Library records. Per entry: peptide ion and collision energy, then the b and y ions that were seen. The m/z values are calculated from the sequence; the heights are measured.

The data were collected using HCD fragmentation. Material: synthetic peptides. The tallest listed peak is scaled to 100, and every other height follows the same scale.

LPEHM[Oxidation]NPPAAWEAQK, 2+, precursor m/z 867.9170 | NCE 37
147.11   34 y1
211.14   5 b2
275.17   15 y2
346.21   39 y3
475.25   21 y4
477.25   14 b4
502.24   5 b9(2+)
624.28   9 b5
661.33   22 y5
732.37   12 y6
738.32   32 b6
803.40   6 y7
900.46   32 y8
997.51   100 y9
1074.50   29 b10
1111.55   9 y10

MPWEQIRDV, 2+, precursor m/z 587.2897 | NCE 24
118.09   3 y1
229.10   8 b2
389.21   7 y3
415.18   8 b3
471.24   4 b7(2+)
473.24   21 y7(2+)
502.30   5 y4
521.77   100 y8(2+)
528.75   5 b8(2+)
544.22   6 b4
630.36   17 y5
672.28   4 b5
759.40   21 y6
785.37   2 b6
945.48   39 y7
1042.53   27 y8

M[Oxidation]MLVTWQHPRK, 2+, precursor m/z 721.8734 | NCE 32
147.11   9 y1
279.08   69 b2
392.17   88 b3
400.27   54 y3
526.29   24 y8(2+)
582.84   19 y9(2+)
665.38   19 y5
851.46   20 y6
952.51   100 y7
1051.58   68 y8
1164.66   35 y9

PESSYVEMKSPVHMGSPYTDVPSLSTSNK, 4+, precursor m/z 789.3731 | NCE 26
147.11   2 y1
227.10   12 b2
261.16   2 y2
314.13   5 b3
348.19   4 y3
401.17   2 b4
417.22   60 y8(2+)
449.24   5 y4
466.76   3 y9(2+)
491.23   2 b13(3+)
536.27   12 y5
564.23   6 b5
569.76   2 b10(2+)
582.93   6 b16(3+)
615.28   2 b17(3+)
618.28   1 b11(2+)
649.35   10 y6
663.30   6 b6
669.64   3 b18(3+)
703.32   3 b19(3+)
704.85   2 y13(2+)
736.38   22 y7
741.66   34 b20(3+)
748.37   1 y14(2+)
774.69   2 b21(3+)
792.34   7 b7
801.87   3 b14(2+)
830.38   4 b15(2+)
833.44   100 y8
873.89   8 b16(2+)
923.38   4 b8
932.50   4 y9
1003.95   5 b18(2+)
1047.53   5 y10
1051.48   3 b9
1052.50   2 y20(2+)
1054.48   2 b19(2+)
1111.99   38 b20(2+)
1138.51   2 b10
1148.58   4 y11
1161.52   6 b21(2+)
1311.64   1 y12
1334.63   1 b12
1408.70   2 y13

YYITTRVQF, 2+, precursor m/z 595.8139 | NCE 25
166.09   5 y1
294.14   3 y2
327.13   63 b2
393.21   1 y3
399.71   1 b6(2+)
432.75   3 y7(2+)
440.22   7 b3
449.25   1 b7(2+)
513.27   4 b8(2+)
514.28   2 y8(2+)
541.27   3 b4
549.31   5 y4
650.36   17 y5
751.41   71 y6
798.41   5 b6
864.49   100 y7
897.48   8 b7
1025.54   4 b8
1027.56   11 y8

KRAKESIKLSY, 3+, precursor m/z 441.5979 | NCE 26
178.62   1 b3(2+)
182.08   100 y1
242.67   18 b4(2+)
269.11   54 y2
307.19   50 b5(2+)
312.19   1 y5(2+)
350.71   16 b6(2+)
355.71   3 y6(2+)
356.24   5 b3
382.20   3 y3
407.25   16 b7(2+)
471.30   32 b8(2+)
484.34   17 b4
510.29   17 y4
527.84   58 b9(2+)
571.36   78 b10(2+)
597.85   4 y10(2+)
613.38   3 b5
623.38   7 y5
700.41   1 b6
710.41   16 y6
813.49   4 b7
839.45   3 y7

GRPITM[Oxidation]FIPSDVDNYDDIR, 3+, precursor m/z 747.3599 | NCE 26
175.12   3 y1
214.13   1 b2
288.20   19 y2
336.68   9 b6(2+)
403.23   3 y3
410.21   37 b7(2+)
424.27   1 b4
466.75   25 b8(2+)
515.28   2 b9(2+)
518.26   4 y4
525.31   2 b5
654.79   51 y11(2+)
665.84   1 b12(2+)
672.35   20 b6
681.32   4 y5
711.33   2 y12(2+)
795.36   9 y6
819.42   52 b7
861.91   2 b15(2+)
910.39   15 y7
932.50   45 b8
1009.46   6 y8
1124.49   7 y9
1211.52   7 y10
1231.61   2 b11
1308.57   100 y11

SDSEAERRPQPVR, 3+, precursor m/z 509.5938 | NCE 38
175.12   100 y1
203.07   72 b2
290.10   16 b3
371.24   40 y3
376.73   32 y6(2+)
419.14   7 b4
454.78   31 y7(2+)
466.22   34 b8(2+)
554.82   11 y9(2+)
578.77   29 b10(2+)
596.35   69 y5
676.83   27 b12(2+)
720.37   5 y12(2+)

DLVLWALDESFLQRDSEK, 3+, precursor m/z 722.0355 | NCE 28
147.11   11 y1
229.12   69 b2
328.19   50 b3
363.19   5 y3
441.27   7 b4
555.28   5 y9(2+)
619.80   7 y10(2+)
627.35   3 b5
677.32   8 y11(2+)
733.86   26 y12(2+)
762.37   4 y6
769.38   58 y13(2+)
862.42   100 y14(2+)
875.46   5 y7
918.96   80 y15(2+)
968.49   27 y16(2+)
1022.53   3 y8
1055.54   3 b9
1238.60   6 y10
1353.63   4 y11

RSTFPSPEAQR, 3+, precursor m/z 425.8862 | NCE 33
175.12   10 y1
244.14   2 b2
252.13   1 y4(2+)
295.16   1 b5(2+)
300.66   26 y5(2+)
303.18   3 y2
338.67   1 b6(2+)
345.19   20 b3
374.21   28 y3
392.70   1 y7(2+)
492.26   100 b4
503.26   28 y4
589.31   1 b5
600.31   71 y5
676.34   12 b6
687.34   11 y6
784.39   4 y7

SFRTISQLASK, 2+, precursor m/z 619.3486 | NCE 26
147.11   31 y1
234.14   74 y2
305.18   36 y3
418.27   8 y4
467.26   6 b8(2+)
692.37   9 b6
820.43   41 b7
847.49   8 y8
933.52   45 b8
1004.55   100 b9
1091.58   40 b10